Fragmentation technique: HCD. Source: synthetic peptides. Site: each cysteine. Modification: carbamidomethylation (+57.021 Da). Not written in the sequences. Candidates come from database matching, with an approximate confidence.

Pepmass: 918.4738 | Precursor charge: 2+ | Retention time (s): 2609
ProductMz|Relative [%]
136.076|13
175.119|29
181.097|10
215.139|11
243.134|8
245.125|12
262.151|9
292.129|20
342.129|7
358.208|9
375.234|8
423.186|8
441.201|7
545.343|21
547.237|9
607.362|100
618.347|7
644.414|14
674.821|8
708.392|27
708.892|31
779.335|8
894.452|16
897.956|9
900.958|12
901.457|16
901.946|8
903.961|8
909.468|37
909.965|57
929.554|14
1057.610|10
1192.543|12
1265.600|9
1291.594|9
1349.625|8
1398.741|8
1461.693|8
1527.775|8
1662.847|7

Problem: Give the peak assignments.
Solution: y1 = 175.119; y2 = 262.151; y3 = 375.234; y5 = 545.343; y6 = 644.414; y8 = 929.554; y9 = 1057.610; y10^2 = 607.362; y12^2 = 708.392; b2 = 292.129; b6 = 779.335; b8^2 = 547.237; b9 = 1192.543; b10 = 1291.594; b11^2 = 674.821; b12 = 1461.693; y2-NH3 = 245.125; y3-NH3 = 358.208; y12-NH3 = 1398.741; y13-NH3 = 1527.775; p-H2O^2 = 909.468; p-NH3^2 = 909.965; Y immonium = 136.076; y12^2+i = 708.892

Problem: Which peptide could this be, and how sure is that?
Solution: YQESDRQWVVGLLSR
Assignment confidence: very high
Runners-up: none close

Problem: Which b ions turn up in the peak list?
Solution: b2, b6, b8, b9, b10, b11 and b12.

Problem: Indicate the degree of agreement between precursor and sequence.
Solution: Theoretical m/z = 918.4736, thus error = +0.2 ppm.

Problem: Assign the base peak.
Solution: The peak at m/z 607.362 is the ion y10^2, which here means the last 10 residues (RQWVVGLLSR), charge 2+.

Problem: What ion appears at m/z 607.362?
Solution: The annotation at m/z 607.362 is y10^2, which stands for the last 10 residues (RQWVVGLLSR), charge 2+.